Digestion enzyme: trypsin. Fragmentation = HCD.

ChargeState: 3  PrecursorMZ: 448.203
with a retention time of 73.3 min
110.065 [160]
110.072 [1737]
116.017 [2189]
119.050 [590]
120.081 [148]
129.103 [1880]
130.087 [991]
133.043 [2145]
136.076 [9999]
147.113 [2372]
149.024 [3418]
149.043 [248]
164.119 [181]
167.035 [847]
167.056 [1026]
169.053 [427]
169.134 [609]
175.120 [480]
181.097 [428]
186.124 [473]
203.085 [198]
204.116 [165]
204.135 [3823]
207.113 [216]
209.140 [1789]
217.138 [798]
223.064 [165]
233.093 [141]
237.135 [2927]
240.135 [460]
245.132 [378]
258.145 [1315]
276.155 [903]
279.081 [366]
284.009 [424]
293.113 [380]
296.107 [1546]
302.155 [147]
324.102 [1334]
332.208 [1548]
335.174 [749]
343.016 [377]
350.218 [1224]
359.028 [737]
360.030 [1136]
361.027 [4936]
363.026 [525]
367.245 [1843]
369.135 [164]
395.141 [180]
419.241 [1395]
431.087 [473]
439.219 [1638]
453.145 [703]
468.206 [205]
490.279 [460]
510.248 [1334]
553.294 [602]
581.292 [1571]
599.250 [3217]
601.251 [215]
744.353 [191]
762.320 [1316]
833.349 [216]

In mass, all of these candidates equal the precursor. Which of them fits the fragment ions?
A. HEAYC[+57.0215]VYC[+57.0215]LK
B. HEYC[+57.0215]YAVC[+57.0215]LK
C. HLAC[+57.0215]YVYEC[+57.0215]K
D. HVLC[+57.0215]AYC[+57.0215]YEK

Answer: D

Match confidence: 0.99
Matched peaks: imm Y at 136.076 | y4 at 599.250 | b2 at 237.135 | y1 at 147.113 | imm C(cam) at 133.043 | y1-H2O at 129.103 | a2 at 209.140 | imm H at 110.072 | y3 at 439.219 | b5 at 581.292 | b3-H2O at 332.208 | int YC[+57.0215]-CO at 296.107 | int YC[+57.0215] at 324.102 | b4 at 510.248 | y5 at 762.320 | y2-H2O at 258.145 | b3 at 350.218 | y1-NH3 at 130.087 | y2 at 276.155 | int C[+57.0215]YE at 453.145 | a5 at 553.294 | int YE at 293.113 | y6 at 833.349 | b6 at 744.353 | int C[+57.0215]AY at 395.141 | b2-H2O²⁺ at 110.065